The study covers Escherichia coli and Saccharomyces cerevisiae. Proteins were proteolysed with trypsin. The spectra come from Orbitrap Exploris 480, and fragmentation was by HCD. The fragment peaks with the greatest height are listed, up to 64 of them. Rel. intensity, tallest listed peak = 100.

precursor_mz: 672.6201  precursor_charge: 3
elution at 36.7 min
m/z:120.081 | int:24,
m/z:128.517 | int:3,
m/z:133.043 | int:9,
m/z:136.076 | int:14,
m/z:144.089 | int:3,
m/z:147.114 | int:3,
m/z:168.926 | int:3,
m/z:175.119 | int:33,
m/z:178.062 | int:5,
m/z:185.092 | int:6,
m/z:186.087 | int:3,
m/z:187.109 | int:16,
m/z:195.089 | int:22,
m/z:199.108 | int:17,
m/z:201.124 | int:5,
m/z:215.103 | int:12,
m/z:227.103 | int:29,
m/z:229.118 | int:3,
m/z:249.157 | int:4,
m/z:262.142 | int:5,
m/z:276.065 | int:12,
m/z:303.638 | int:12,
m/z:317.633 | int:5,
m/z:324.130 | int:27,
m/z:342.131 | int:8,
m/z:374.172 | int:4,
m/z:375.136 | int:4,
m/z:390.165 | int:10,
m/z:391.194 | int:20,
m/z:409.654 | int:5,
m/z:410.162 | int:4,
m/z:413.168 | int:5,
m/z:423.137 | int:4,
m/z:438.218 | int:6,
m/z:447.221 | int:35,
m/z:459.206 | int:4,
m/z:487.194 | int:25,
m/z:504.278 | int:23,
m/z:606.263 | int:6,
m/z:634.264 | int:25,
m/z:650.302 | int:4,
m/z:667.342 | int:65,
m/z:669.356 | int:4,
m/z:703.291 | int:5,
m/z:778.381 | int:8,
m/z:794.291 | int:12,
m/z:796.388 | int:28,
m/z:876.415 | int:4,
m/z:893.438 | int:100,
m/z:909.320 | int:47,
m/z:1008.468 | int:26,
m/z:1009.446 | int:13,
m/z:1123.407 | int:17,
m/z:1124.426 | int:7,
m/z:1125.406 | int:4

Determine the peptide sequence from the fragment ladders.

Precursor: m/z 672.6201; charge: 3+; neutral mass: 2014.838 Da.

Reading the y ions from the C-terminus, with water plus a proton (19.018) as the start:
y1 175.119: +156.101 = R
y3 391.194: +216.075 = possibly D + T, or E + S
y4 504.278: +113.084 = L/I
y5 667.342: +163.064 = Y
y6 796.388: +129.046 = E
y7 893.438: +97.050 = P
y8 1008.468: +115.030 = D
Last y ion to whole peptide (MH+): 1007.38 = a gap of unknown composition

From a start of one proton (1.007), the b ions read from the N-terminal end:
b2 195.089: +194.082 = possibly G + H
b3 324.130: +129.041 = E
b4 487.194: +163.064 = Y
b5 634.264: +147.070 = F
b6 794.291: +160.027 = C(+57.02)
b7 909.320: +115.029 = D
b9 1123.407: +214.087 = possibly D + V

Given the precursor mass, the b ion at 909.320 and the y ion at 1008.468 break bonds that are 99.07 apart: V

What the steps support is [194.082]EYFC[+57.0215]DVDPEYL[216.075]R; they leave the rest open. Each L may be isoleucine.

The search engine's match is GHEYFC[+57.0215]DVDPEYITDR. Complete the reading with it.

GH weighs 194.080, for the gap of 194.082.
TD weighs 216.075, for the gap of 216.075.
Whole peptide: calculated 2014.837 Da, measured 2014.838.

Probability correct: 99%
Peak identities: F immonium at 120.081, C(cam) immonium at 133.043, Y immonium at 136.076, y1 at 175.119, int DV-CO at 187.109, b2 at 195.089, int PE-CO at 199.108, int DV at 215.103, int PE at 227.103, int C[+57.0215]D at 276.065, b5 2+ at 317.633, b3 at 324.130, int DPE at 342.131, y3-NH3 at 374.172, int C[+57.0215]DV at 375.136, int PEY at 390.165, y3 at 391.194, int FC[+57.0215]D at 423.137, y7-H2O 2+ at 438.218, y7 2+ at 447.221, b4 at 487.194, y4 at 504.278, b5 at 634.264, y5 at 667.342, y6-H2O at 778.381, b6 at 794.291, y6 at 796.388, y7-NH3 at 876.415, y7 at 893.438, b7 at 909.320, y8 at 1008.468, b9 at 1123.407